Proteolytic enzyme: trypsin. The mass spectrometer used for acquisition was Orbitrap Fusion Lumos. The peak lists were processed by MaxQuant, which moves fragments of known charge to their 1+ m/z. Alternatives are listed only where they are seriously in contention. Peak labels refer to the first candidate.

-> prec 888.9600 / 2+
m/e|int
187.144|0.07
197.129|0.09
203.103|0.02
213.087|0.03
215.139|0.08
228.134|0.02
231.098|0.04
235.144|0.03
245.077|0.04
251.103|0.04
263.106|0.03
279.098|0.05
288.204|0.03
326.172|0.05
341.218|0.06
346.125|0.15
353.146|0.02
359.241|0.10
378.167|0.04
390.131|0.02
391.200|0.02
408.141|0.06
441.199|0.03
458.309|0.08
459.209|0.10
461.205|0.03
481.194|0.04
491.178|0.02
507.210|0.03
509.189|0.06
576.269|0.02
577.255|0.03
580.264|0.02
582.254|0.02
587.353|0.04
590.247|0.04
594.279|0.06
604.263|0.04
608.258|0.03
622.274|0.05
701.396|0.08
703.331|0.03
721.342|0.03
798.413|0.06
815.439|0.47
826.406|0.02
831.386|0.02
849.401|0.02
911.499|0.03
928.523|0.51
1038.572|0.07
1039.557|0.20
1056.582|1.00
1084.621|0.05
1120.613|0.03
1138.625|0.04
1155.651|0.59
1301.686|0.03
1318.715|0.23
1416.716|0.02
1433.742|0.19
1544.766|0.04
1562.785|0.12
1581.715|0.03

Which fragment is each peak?
187.14: a2, 197.13: b2-H2O, 203.10: TE-CO internal, 213.09: TE-H2O internal, 215.14: b2, 228.13: VQ internal, 231.10: TE internal, 245.08: ED internal, 251.10: DY-CO internal, 279.10: DY internal, 288.20: y2, 326.17: b3-H2O, 341.22: VQI internal, 346.13: TED internal, 359.24: y3, 378.17: DYV internal, 390.13: EDY-H2O internal, 391.20: YVQ internal, 408.14: EDY internal, 441.20: b4-H2O, 458.31: y4, 459.21: b4, 507.21: EDYV internal, 509.19: TEDY internal, 587.35: y5, 594.28: a5, 604.26: b5-H2O, 622.27: b5, 701.40: y6, 703.33: b6-H2O, 721.34: b6, 798.41: y7-NH3, 815.44: y7, 831.39: b7-H2O, 849.40: b7, 911.50: y8-NH3, 928.52: y8, 1038.57: y9-H2O, 1039.56: y9-NH3, 1056.58: y9, 1138.63: y10-NH3, 1155.65: y10, 1301.69: y11-NH3, 1318.72: y11, 1416.72: y12-NH3, 1433.74: y12, 1544.77: y13-H2O, 1562.79: y13

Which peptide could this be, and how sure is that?
LTEDYVQINNEVALR (near certain, 99%)

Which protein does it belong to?
Midasin (MDN1, Q12019), residues 2001 to 2015.

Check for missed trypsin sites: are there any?
None were missed.